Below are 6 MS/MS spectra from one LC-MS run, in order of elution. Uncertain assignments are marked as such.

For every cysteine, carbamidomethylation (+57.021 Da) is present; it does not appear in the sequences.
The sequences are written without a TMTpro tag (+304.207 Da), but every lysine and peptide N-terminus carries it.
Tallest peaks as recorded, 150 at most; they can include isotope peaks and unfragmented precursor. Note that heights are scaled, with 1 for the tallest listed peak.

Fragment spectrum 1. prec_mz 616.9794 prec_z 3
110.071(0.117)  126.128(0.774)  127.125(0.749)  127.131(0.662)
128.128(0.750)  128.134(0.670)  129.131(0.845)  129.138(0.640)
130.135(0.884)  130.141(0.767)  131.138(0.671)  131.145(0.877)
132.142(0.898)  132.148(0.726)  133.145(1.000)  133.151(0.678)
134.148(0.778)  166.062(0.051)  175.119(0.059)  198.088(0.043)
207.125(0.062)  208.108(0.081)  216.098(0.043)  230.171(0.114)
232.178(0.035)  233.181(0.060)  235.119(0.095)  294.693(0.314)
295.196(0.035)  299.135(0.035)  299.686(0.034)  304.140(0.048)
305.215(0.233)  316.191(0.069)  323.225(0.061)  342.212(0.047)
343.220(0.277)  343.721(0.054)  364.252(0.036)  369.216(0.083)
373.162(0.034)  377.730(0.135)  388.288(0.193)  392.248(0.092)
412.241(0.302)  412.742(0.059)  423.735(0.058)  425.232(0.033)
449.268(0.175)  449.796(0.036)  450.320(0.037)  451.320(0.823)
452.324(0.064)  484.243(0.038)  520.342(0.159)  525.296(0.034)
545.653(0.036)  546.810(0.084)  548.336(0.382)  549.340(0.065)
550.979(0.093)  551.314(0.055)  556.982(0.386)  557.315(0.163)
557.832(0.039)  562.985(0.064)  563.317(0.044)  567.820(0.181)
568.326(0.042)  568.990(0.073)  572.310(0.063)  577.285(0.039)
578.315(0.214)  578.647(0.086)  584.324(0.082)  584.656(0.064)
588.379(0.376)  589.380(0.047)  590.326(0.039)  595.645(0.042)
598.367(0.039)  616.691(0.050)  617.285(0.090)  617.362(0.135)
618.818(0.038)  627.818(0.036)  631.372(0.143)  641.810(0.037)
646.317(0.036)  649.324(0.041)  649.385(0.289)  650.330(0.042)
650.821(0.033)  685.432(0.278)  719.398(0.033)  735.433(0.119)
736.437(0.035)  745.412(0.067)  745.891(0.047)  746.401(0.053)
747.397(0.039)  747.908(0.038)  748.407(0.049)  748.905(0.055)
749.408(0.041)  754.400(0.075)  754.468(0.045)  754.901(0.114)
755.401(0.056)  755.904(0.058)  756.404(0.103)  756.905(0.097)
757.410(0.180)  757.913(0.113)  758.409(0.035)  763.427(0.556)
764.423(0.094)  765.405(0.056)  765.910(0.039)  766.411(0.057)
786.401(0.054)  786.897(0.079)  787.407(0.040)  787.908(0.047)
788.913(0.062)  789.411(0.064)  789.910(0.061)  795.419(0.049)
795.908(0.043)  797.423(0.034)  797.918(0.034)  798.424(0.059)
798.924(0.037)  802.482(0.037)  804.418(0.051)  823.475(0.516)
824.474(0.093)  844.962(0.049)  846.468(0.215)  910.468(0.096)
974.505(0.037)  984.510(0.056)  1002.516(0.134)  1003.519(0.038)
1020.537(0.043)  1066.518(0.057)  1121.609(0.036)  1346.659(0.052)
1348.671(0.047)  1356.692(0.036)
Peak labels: 451.320 is y1 +K | 588.379 is y2 +H | 294.693 is y2++ | 685.432 is y3 +P | 343.220 is y3++ | 392.248 is b1 +S | 449.268 is b2 +G | 548.336 is b3 +V | 649.385 is b4 +T | 763.427 is b5 +N | 910.468 is b6 +M(ox) | 377.730 is y4-H3PO4++ | 631.372 is b4-H2O | 745.412 is b5-H2O | 746.401 is b5-NH3 | 846.468 is b6-CH4SO | 1066.518 is b8-H3PO4 | 650.821 is b10-H3PO4++ | 364.252 is a1 | 520.342 is a3 | 735.433 is a5 | 584.324 is precursor-H3PO4+++ | 595.645 is precursor-CH4SO+++ | 198.088 is internal TN-H2O | 207.125 is internal PH-CO | 216.098 is internal TN | 235.119 is internal PH | 110.071 is imm H | 305.215 is whole tag | 126.128 is reporter | 127.125 is reporter | 127.131 is reporter | 128.128 is reporter | 128.134 is reporter | 129.131 is reporter | 129.138 is reporter | 130.135 is reporter | 130.141 is reporter | 131.138 is reporter | 131.145 is reporter | 132.142 is reporter | 132.148 is reporter | 133.145 is reporter | 133.151 is reporter | 134.148 is reporter | 295.196 is y2++ iso1 | 343.721 is y3++ iso1 | 452.324 is y1 iso1 | 549.340 is b3 iso1 | 584.656 is precursor-H3PO4+++ iso1 | 589.380 is y2 iso1 | 736.437 is a5 iso1 | 747.397 is b5-NH3 iso1
Peptide candidates: {"SGVTNM(ox)SS(ph)PHK": 0.95}

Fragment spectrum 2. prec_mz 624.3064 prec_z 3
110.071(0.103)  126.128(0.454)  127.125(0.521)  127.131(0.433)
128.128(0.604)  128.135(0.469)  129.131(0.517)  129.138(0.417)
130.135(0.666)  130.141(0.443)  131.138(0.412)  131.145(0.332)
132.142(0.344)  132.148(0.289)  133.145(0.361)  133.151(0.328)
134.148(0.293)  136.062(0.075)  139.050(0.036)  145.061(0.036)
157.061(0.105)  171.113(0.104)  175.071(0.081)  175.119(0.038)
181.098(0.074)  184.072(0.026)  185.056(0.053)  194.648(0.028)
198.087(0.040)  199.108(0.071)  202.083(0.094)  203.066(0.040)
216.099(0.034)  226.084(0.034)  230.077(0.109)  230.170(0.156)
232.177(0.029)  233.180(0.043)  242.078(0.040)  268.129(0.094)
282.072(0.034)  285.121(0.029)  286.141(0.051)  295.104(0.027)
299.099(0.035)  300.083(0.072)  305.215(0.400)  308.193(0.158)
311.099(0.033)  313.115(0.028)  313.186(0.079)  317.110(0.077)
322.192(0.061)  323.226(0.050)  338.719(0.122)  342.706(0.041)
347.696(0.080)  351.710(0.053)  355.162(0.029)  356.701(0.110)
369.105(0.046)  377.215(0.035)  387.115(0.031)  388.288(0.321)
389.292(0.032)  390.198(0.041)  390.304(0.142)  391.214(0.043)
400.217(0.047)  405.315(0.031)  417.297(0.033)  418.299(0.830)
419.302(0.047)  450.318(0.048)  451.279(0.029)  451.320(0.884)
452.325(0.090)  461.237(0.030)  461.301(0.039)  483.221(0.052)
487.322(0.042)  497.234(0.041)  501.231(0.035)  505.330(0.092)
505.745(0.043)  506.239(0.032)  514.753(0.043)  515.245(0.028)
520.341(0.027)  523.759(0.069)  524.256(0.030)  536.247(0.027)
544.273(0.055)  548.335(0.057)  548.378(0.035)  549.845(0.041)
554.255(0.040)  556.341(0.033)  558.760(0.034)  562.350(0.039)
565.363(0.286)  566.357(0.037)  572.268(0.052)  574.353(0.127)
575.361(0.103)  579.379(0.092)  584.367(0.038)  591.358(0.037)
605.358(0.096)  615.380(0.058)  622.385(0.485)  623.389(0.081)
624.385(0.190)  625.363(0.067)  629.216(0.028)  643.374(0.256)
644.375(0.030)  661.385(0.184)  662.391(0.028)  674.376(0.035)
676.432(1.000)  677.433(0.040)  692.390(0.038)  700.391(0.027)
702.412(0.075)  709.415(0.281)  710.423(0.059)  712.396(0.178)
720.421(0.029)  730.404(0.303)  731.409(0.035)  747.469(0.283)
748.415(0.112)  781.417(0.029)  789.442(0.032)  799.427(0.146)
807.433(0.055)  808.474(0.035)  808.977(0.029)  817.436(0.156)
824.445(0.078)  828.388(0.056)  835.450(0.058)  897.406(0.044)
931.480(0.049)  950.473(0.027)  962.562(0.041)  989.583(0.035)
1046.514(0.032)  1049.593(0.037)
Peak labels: 451.320 is y1 +K | 565.363 is y2 +N | 622.385 is y3 +G | 709.415 is y4 +S | 824.445 is y5 +D | 418.299 is b1 +L | 505.330 is b2 +S | 548.335 is y2-NH3 | 605.358 is y3-NH3 | 692.390 is y4-NH3 | 461.237 is y6-NH3++ | 487.322 is b2-H2O | 574.353 is b3-H3PO4 | 661.385 is b4-H3PO4 | 748.415 is b5-H3PO4 | 828.388 is b5-H2O | 835.450 is b6-H3PO4 | 390.304 is a1 | 299.099 is internal SND-H2O | 317.110 is internal SND | 305.215 is whole tag | 126.128 is reporter | 127.125 is reporter | 127.131 is reporter | 128.128 is reporter | 128.135 is reporter | 129.131 is reporter | 129.138 is reporter | 130.135 is reporter | 130.141 is reporter | 131.138 is reporter | 131.145 is reporter | 132.142 is reporter | 132.148 is reporter | 133.145 is reporter | 133.151 is reporter | 134.148 is reporter | 419.302 is b1 iso1 | 452.325 is y1 iso1 | 623.389 is y3 iso1 | 662.391 is b4-H3PO4 iso1 | 710.423 is y4 iso1
Peptide candidates: {"LSS(ph)SSSNDSGNK": 0.65, "LSSS(ph)SSNDSGNK": 0.20, "LSSSS(ph)SNDSGNK": 0.10}
Positional isomers that this scan does not fully resolve.

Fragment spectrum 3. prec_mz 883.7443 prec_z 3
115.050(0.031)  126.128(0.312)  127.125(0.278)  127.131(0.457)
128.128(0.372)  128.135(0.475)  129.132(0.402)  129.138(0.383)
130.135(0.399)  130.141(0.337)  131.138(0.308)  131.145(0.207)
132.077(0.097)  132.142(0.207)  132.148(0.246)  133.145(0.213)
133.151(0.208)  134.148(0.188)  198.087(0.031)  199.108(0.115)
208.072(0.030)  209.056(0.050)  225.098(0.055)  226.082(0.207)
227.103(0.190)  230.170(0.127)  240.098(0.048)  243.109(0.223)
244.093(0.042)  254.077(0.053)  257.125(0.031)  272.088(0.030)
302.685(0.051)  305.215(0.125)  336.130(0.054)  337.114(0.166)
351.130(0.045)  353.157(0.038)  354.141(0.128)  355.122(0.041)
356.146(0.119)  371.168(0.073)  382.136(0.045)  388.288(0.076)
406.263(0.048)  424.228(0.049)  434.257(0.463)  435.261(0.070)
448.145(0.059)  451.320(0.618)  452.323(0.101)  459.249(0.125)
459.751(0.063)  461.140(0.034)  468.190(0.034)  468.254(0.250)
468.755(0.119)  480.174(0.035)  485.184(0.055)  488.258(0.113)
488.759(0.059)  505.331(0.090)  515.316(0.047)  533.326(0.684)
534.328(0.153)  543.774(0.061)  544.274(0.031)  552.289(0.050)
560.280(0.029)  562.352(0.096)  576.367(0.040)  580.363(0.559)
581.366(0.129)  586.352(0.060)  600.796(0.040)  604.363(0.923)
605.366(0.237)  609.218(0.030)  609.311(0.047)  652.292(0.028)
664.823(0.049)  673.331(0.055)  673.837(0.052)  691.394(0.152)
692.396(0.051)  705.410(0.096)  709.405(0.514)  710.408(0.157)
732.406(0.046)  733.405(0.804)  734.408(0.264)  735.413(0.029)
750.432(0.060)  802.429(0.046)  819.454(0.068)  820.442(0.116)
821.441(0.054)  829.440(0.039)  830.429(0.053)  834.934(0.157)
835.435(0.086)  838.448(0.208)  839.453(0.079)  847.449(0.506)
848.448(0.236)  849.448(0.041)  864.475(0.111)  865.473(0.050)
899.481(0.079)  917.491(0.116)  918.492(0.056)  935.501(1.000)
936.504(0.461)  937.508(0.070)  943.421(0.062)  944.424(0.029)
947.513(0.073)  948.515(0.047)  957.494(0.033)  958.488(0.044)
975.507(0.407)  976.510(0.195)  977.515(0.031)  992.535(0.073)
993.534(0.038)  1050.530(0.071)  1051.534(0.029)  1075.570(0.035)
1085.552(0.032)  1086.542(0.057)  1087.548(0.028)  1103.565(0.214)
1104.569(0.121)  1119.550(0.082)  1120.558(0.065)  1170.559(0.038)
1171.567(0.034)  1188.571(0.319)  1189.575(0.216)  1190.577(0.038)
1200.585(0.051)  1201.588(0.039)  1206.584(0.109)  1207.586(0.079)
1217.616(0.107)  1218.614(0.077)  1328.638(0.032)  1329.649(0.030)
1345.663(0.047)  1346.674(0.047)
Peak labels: 451.320 is y1 +K | 580.363 is y2 +E | 709.405 is y3 +E | 838.448 is y4 +E | 935.501 is y5 +P | 468.254 is y5++ | 1050.530 is y6 +D | 434.257 is b1 +E | 533.326 is b2 +V | 604.363 is b3 +A | 733.405 is b4 +E | 847.449 is b5 +N | 975.507 is b6 +Q | 1103.565 is b7 +Q | 1217.616 is b8 +N | 1345.663 is b9 +Q | 562.352 is y2-H2O | 691.394 is y3-H2O | 820.442 is y4-H2O | 917.491 is y5-H2O | 459.249 is y5-H2O++ | 1119.550 is y7-H3PO4 | 560.280 is y7-H3PO4++ | 1206.584 is y8-H3PO4 | 515.316 is b2-H2O | 586.352 is b3-H2O | 829.440 is b5-H2O | 830.429 is b5-NH3 | 957.494 is b6-H2O | 958.488 is b6-NH3 | 1085.552 is b7-H2O | 1086.542 is b7-NH3 | 1200.585 is b8-NH3 | 1328.638 is b9-NH3 | 406.263 is a1 | 505.331 is a2 | 576.367 is a3 | 705.410 is a4 | 819.454 is a5 | 947.513 is a6 | 1075.570 is a7 | 199.108 is internal PE-CO | 226.082 is internal EN-H2O | 227.103 is internal PE | 243.109 is internal NQ | 244.093 is internal EN | 257.125 is internal QQ | 356.146 is internal PEE | 371.168 is internal NQQ | 485.184 is internal PEEE | 305.215 is whole tag | 126.128 is reporter | 127.125 is reporter | 127.131 is reporter | 128.128 is reporter | 128.135 is reporter | 129.132 is reporter | 129.138 is reporter | 130.135 is reporter | 130.141 is reporter | 131.138 is reporter | 131.145 is reporter | 132.142 is reporter | 132.148 is reporter | 133.145 is reporter | 133.151 is reporter | 134.148 is reporter | 435.261 is b1 iso1 | 452.323 is y1 iso1 | 459.751 is y5-H2O++ iso1 | 468.755 is y5++ iso1 | 534.328 is b2 iso1 | 581.366 is y2 iso1 | 605.366 is b3 iso1 | 692.396 is y3-H2O iso1 | 710.408 is y3 iso1 | 734.408 is b4 iso1 | 735.413 is b4 iso2 | 821.441 is y4-H2O iso1 | 839.453 is y4 iso1 | 848.448 is b5 iso1 | 849.448 is b5 iso2 | 918.492 is y5-H2O iso1 | 936.504 is y5 iso1 | 937.508 is y5 iso2 | 948.515 is a6 iso1 | 976.510 is b6 iso1 | 977.515 is b6 iso2 | 1051.534 is y6 iso1 | 1087.548 is b7-NH3 iso1 | 1104.569 is b7 iso1 | 1120.558 is y7-H3PO4 iso1 | 1201.588 is b8-NH3 iso1 | 1207.586 is y8-H3PO4 iso1 | 1218.614 is b8 iso1 | 1329.649 is b9-NH3 iso1 | 1346.674 is b9 iso1
Peptide candidates: {"EVAENQQNQSS(ph)DPEEEK": 0.90, "EVAENQQNQS(ph)SDPEEEK": 0.10}
Positional isomers that this scan does not fully resolve.

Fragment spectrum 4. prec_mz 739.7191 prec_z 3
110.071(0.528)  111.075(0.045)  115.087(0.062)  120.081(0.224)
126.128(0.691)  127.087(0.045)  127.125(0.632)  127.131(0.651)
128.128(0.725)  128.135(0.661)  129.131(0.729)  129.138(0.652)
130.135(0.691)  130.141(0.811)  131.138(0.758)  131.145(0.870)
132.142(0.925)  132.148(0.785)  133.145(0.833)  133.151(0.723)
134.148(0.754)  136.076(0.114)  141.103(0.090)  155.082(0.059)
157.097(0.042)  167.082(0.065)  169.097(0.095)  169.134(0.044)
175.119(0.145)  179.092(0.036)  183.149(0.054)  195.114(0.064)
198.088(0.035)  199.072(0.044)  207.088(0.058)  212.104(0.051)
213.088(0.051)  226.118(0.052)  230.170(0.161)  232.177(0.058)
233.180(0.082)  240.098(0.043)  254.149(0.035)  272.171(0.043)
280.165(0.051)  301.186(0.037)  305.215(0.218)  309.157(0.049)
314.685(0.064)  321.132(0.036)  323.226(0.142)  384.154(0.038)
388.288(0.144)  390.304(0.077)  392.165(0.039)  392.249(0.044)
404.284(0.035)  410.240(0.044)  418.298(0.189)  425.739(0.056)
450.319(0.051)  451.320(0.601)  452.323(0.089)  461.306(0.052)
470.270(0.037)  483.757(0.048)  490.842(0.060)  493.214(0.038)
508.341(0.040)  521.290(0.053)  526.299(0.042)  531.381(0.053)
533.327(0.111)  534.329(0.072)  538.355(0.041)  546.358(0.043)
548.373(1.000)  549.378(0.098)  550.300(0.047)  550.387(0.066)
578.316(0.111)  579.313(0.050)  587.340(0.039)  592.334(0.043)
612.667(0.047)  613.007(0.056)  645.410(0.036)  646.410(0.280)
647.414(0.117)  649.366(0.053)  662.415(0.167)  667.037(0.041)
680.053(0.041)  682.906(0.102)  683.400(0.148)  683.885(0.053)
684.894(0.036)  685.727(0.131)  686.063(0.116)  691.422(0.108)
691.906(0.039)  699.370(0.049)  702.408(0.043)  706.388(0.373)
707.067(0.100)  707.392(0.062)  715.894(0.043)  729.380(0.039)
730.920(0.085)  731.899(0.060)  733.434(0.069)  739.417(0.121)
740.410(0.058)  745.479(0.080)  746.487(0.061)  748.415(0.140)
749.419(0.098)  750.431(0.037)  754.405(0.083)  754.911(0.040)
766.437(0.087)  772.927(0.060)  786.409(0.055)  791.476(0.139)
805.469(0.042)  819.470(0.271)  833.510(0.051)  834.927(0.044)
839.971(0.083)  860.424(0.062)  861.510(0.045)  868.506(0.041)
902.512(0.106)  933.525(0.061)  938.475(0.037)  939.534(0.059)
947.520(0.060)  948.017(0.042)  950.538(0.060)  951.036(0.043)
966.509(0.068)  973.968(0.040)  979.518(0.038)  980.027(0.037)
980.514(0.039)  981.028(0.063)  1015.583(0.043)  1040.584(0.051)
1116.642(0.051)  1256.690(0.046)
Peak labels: 451.320 is y1 +K | 548.373 is y2 +P | 662.415 is y3 +N | 418.298 is b1 +L | 649.366 is b3 +CA | 706.388 is b4 +G | 819.470 is b5 +I | 966.509 is b6 +M(ox) | 939.534 is y6-H3PO4 | 470.270 is y6-H3PO4++ | 1040.584 is y7-H3PO4 | 902.512 is b6-CH4SO | 1116.642 is b8-CH4SO | 729.380 is b11-H3PO4++ | 786.409 is b12-H3PO4++ | 834.927 is b13-H3PO4++ | 390.304 is a1 | 791.476 is a5 | 707.067 is precursor-H3PO4+++ | 110.071 is imm H | 305.215 is whole tag | 126.128 is reporter | 127.125 is reporter | 127.131 is reporter | 128.128 is reporter | 128.135 is reporter | 129.131 is reporter | 129.138 is reporter | 130.135 is reporter | 130.141 is reporter | 131.138 is reporter | 131.145 is reporter | 132.142 is reporter | 132.148 is reporter | 133.145 is reporter | 133.151 is reporter | 134.148 is reporter | 111.075 is imm H iso1 | 452.323 is y1 iso1 | 549.378 is y2 iso1 | 707.392 is b4 iso1
Peptide candidates: {"LCAGIM(ox)ITAS(ph)HNPK": 0.95}

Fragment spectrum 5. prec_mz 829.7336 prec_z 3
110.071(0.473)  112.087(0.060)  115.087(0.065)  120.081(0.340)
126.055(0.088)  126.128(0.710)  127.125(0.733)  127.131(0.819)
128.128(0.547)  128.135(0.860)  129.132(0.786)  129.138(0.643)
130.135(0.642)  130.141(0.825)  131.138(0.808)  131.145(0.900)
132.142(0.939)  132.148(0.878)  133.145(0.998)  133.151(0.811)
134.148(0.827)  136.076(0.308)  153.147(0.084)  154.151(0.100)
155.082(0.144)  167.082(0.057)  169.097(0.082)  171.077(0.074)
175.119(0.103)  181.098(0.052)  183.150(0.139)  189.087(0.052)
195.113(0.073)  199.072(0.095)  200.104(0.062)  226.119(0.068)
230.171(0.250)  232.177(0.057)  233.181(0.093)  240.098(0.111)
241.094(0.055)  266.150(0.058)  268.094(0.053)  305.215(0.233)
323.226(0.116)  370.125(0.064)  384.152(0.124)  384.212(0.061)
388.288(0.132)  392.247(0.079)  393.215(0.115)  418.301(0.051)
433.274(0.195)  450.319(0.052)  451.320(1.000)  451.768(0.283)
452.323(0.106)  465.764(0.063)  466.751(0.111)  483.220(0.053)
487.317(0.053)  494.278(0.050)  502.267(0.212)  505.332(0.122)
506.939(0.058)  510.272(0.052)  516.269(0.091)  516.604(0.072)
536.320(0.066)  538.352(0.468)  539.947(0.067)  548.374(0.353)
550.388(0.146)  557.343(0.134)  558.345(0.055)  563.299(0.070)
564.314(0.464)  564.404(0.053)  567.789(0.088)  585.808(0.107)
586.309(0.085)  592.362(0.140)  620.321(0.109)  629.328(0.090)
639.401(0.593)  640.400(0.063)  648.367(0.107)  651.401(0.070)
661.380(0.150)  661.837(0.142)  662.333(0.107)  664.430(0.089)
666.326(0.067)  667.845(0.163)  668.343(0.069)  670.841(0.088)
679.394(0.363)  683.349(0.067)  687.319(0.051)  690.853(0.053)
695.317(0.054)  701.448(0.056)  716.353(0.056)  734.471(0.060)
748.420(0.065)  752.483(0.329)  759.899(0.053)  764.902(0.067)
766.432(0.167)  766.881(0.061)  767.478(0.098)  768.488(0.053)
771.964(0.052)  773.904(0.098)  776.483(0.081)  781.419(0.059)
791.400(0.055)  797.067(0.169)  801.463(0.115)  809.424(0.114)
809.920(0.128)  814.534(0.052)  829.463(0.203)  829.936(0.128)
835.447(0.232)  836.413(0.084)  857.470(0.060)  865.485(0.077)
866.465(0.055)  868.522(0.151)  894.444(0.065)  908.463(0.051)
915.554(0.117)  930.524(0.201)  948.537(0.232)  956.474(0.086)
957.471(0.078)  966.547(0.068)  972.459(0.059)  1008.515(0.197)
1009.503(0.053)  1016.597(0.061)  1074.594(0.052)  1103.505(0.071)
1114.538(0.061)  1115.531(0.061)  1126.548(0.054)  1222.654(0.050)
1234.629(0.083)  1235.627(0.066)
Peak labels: 451.320 is y1 +K | 538.352 is y2 +S | 639.401 is y3 +T | 752.483 is y4 +L | 915.554 is y5 +Y | 1016.597 is y6 +T | 392.247 is b1 +S | 505.332 is b2 +L | 592.362 is b3 +S | 679.394 is b4 +S | 766.432 is b5 +S | 966.547 is b7 +SI | 734.471 is y4-H2O | 487.317 is b2-H2O | 661.380 is b4-H2O | 748.420 is b5-H2O | 835.447 is b6-H2O | 948.537 is b7-H2O | 651.401 is a4 | 136.076 is imm Y | 305.215 is whole tag | 126.128 is reporter | 127.125 is reporter | 127.131 is reporter | 128.128 is reporter | 128.135 is reporter | 129.132 is reporter | 129.138 is reporter | 130.135 is reporter | 130.141 is reporter | 131.138 is reporter | 131.145 is reporter | 132.142 is reporter | 132.148 is reporter | 133.145 is reporter | 133.151 is reporter | 134.148 is reporter | 452.323 is y1 iso1 | 640.400 is y3 iso1
Peptide candidates: {"SLSSSSIGS(ph)NS(ph)TYLTSK": 0.45, "SLSSSS(ph)IGS(ph)NSTYLTSK": 0.30, "SLSSSS(ph)IGSNS(ph)TYLTSK": 0.20}
Positional isomers that this scan does not fully resolve.

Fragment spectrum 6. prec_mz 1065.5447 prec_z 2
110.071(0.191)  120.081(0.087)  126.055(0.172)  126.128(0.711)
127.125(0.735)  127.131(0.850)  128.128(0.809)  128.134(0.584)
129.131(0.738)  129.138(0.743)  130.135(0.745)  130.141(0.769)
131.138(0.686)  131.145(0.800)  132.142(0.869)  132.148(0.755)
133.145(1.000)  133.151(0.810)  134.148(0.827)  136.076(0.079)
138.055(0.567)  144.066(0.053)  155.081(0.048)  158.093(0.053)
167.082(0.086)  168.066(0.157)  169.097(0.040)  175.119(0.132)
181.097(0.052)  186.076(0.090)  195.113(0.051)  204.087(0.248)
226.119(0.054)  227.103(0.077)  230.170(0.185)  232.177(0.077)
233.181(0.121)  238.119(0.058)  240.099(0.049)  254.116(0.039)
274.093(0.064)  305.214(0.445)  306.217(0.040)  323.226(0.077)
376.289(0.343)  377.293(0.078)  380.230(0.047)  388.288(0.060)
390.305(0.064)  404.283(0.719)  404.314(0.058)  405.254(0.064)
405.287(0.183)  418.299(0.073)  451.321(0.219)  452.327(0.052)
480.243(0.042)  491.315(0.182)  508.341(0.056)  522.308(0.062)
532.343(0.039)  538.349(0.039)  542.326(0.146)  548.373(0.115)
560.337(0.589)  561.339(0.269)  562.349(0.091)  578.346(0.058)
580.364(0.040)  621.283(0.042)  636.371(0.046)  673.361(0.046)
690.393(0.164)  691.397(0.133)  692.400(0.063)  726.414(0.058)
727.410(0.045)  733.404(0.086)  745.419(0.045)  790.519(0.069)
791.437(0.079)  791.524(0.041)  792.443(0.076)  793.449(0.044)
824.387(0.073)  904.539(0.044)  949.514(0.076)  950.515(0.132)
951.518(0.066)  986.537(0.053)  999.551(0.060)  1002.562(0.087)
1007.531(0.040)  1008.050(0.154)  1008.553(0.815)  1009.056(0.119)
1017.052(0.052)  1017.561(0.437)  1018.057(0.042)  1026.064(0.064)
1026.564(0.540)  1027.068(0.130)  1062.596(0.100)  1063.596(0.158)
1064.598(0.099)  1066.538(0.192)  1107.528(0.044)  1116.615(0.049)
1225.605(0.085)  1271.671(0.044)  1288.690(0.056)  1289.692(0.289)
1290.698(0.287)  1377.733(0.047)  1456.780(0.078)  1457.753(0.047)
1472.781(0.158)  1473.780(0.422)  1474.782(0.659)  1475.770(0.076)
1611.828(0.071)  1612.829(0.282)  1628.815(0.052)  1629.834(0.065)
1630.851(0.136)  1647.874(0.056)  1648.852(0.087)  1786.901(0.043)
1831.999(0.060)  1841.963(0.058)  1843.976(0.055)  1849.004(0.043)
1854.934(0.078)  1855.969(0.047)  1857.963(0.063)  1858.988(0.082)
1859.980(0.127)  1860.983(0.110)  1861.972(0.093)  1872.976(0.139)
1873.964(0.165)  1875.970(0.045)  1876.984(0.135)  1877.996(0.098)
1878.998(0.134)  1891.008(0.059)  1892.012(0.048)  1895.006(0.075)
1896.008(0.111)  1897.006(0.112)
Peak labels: 175.119 is y1 +R | 522.308 is y4 +SIF | 690.393 is y6 +PA | 791.437 is y7 +T | 949.514 is y9 +GT | 1062.596 is y10 +L | 1288.690 is y12 +PE | 1472.781 is y14 +PS | 404.283 is b1 +V | 491.315 is b2 +S | 158.093 is y1-NH3 | 673.361 is y6-NH3 | 1271.671 is y12-NH3 | 1628.815 is y16-H3PO4 | 560.337 is b3-H3PO4 | 824.387 is b5-H2O | 376.289 is a1 | 120.081 is imm F | 305.214 is whole tag | 126.128 is reporter | 127.125 is reporter | 127.131 is reporter | 128.128 is reporter | 128.134 is reporter | 129.131 is reporter | 129.138 is reporter | 130.135 is reporter | 130.141 is reporter | 131.138 is reporter | 131.145 is reporter | 132.142 is reporter | 132.148 is reporter | 133.145 is reporter | 133.151 is reporter | 134.148 is reporter | 306.217 is whole tag iso1 | 377.293 is a1 iso1 | 405.287 is b1 iso1 | 561.339 is b3-H3PO4 iso1 | 691.397 is y6 iso1 | 692.400 is y6 iso2 | 792.443 is y7 iso1 | 793.449 is y7 iso2
Peptide candidates: {"VSS(ph)PSPELGTTPASIFR": 0.90, "VSSPS(ph)PELGTTPASIFR": 0.05}
Positional isomers that this scan does not fully resolve.

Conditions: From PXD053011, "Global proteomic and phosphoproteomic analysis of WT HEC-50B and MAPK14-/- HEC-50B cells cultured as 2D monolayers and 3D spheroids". This sample is of Homo sapiens origin. Recorded for this sample: strain: HEC-50B; material: cells; time: 12 days culture; extract: phosphopeptides (Fe-NTA enrichment); mixed conditions: wild type and MAPK14 knockout, 2D monolayer and 3D spheroid; fraction: 3. Digestion protease: trypsin. MS2 spectra: HCD, acquired on Orbitrap Exploris 480.